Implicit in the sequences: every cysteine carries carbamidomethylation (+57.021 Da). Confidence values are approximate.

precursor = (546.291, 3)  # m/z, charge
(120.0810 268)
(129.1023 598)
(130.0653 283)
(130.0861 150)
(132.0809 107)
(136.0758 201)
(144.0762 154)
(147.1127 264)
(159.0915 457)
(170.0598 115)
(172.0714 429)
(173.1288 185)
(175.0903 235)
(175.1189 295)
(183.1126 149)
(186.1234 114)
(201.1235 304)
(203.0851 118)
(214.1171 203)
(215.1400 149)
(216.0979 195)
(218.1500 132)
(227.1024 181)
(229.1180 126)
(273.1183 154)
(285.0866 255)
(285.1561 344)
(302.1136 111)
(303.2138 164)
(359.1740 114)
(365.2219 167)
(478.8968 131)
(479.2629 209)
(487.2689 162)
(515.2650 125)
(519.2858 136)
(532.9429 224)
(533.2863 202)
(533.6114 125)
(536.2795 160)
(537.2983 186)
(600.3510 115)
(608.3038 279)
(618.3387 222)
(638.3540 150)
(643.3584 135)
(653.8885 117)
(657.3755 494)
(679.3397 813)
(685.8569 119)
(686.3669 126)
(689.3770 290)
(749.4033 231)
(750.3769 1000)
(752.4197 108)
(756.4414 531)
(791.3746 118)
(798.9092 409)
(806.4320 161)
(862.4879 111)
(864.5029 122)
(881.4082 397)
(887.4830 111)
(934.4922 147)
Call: LKGGMLGVMAAENFAK (0.99)
Modifications: none
Bonds covered: 11 of 15
Residues whose order the peaks leave open: L1-M5
Peak annotations: 147.1127 = y1; 218.1500 = y2; 365.2219 = y3; 183.1126 = y3++; 479.2629 = y4; 608.3038 = y5; 679.3397 = y6; 750.3769 = y7; 487.2689 = b5; 600.3510 = b6; 657.3755 = b7; 756.4414 = b8; 887.4830 = b9; 129.1023 = y1-H2O; 130.0861 = y1-NH3; 201.1235 = y2-NH3; 359.1740 = internal GGML; 120.0810 = imm F

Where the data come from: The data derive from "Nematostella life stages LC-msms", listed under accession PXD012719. Species: Nematostella vectensis. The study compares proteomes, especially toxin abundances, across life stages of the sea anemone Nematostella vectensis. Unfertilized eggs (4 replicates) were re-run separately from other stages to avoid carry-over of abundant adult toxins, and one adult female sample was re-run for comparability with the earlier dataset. The enzyme used for digestion was trypsin. Instrument = Q Exactive; fragmentation = HCD.